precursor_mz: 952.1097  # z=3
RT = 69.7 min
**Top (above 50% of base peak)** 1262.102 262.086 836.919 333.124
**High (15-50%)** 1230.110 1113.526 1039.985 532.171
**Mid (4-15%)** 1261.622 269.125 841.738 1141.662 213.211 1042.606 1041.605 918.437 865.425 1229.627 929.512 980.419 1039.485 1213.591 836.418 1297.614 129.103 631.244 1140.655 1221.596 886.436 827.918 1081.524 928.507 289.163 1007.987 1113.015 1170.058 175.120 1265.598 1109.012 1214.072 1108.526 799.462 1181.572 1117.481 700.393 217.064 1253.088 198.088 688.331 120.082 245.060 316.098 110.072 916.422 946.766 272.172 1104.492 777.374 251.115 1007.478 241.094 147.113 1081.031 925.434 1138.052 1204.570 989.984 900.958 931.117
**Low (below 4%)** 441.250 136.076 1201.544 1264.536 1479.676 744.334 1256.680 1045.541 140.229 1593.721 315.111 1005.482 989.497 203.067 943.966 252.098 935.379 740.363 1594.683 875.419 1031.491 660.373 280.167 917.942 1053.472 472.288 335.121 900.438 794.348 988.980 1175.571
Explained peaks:
| m/z | ion |
|---|---|
| 175.120 | y1+ +R |
| 289.163 | y2+ +N |
| 794.348 | y6+ |
| 980.419 | y8+ +GE |
| 1117.481 | y9+ +H |
| 1264.536 | y10+ +F |
| 1593.721 | y13+ +DLT |
| 917.942 | y15++ +IK |
| 1039.485 | y18++ +GAD |
| 1113.015 | y19++ +F |
| 262.086 | b2+ +M[+15.9949]N |
| 333.124 | b3+ +A |
| 777.374 | b7+ |
| 1261.622 | b12+ |
| 1104.492 | b20++ |
| 1053.472 | y9-CH4SO+ |
| 1204.570 | y21-NH3++ |
| 1253.088 | y22-NH3++ |
| 198.088 | b2-CH4SO+ |
| 245.060 | b2-NH3+ |
| 269.125 | b3-CH4SO+ |
| 315.111 | b3-H2O+ |
| 316.098 | b3-NH3+ |
| 110.072 | imm H |
| 120.082 | imm F |
| 1039.985 | y18++ isotope |
Interpretation: M[+15.9949]NAPSLFGADIKDLTFHGEM[+15.9949]QTENR (confident)
Error: +0.4 ppm
Share of listed intensity explained: 30%
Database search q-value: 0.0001
Protein: Sucrase-isomaltase, intestinal (si, A0AC58HWA7)
Protein's organism: Danio rerio

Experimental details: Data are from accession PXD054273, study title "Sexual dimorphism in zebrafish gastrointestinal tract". The specimen is from Danio rerio. Sample conditions: material: gastrointestinal tract. Digest: trypsin. Recorded with HCD fragmentation (instrument: Q Exactive HF).